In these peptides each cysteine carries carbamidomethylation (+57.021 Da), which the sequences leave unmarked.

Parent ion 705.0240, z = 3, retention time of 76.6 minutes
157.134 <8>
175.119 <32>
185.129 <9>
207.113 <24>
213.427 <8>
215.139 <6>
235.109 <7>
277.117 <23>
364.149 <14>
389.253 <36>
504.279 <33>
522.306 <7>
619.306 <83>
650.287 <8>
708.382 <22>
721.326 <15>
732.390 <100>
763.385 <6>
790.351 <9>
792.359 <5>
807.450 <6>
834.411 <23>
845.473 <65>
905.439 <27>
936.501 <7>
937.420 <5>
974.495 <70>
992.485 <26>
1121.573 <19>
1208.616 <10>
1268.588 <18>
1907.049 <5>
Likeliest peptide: IAPHAGTDAASFELLDDTLR [0.99]
Modified residues: none; Chemical formula: C92H145N25O32; Bonds covered: 10 of 19; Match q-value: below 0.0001; Order taken from the database: I1-A2, P3-A9, F12-E13, T18-L19
Annotated peaks: [(732.390, "y6"), (619.306, "y5"), (845.473, "y7"), (389.253, "y3"), (504.279, "y4"), (175.119, "y1"), (905.439, "b10"), (992.485, "b11"), (207.113, "int(SF-28)"), (277.117, "int(FE)"), (834.411, "b9"), (1121.573, "y9"), (1268.588, "b13"), (364.149, "int(SFE)"), (1208.616, "y10"), (185.129, "b2"), (157.134, "a2"), (235.109, "int(SF)"), (215.139, "int(TL)")]

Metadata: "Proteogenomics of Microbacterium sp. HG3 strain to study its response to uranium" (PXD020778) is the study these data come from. Species sampled: Microbacterium sp. The sample: strain: HG3. Peptides were generated by digestion with trypsin. Data acquired on Q Exactive HF.